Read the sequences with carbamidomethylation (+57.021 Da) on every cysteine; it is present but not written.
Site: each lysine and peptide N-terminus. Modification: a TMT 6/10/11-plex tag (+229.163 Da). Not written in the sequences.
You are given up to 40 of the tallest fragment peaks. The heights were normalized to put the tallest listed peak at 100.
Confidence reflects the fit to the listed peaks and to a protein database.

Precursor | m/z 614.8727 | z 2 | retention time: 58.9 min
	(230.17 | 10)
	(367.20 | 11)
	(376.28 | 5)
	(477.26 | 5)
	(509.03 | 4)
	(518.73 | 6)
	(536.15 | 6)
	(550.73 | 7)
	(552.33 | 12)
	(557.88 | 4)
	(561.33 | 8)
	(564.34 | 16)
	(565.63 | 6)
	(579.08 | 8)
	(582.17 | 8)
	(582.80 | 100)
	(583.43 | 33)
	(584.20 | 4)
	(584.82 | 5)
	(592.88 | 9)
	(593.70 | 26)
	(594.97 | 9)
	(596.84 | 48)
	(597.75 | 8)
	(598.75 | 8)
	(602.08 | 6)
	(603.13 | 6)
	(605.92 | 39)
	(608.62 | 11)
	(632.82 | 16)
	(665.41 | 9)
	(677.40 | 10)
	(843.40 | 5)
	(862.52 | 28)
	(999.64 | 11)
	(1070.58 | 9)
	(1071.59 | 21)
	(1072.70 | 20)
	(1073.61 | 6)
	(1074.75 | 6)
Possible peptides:
* HGQISTK, confident
PTMs: only the fixed ones; Formula: C48[13C]8H95N13[15N]2O15; Monoisotopic mass: 1227.7341 Da; Share of listed intensity explained: 23%; Precursor neutral mass: 1227.731 Da
Fragment ions: 367.20 [b1]; 376.28 [y1]; 477.26 [y2]; 552.33 [b3]; 564.34 [y3]; 605.92 [precursor-H2O++]; 665.41 [b4]; 677.40 [y4]; 862.52 [y6]

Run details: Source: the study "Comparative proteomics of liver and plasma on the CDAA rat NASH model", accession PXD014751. The sample under study is from Rattus norvegicus. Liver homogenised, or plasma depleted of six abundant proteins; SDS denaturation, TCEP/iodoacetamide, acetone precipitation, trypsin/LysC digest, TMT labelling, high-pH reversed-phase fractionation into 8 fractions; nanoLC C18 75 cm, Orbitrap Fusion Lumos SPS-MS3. Proteolysis: trypsin. Fragment spectra were generated by CID and measured on Orbitrap Fusion Lumos. Fragment masses are of low resolution, good to about 0.5 m/z.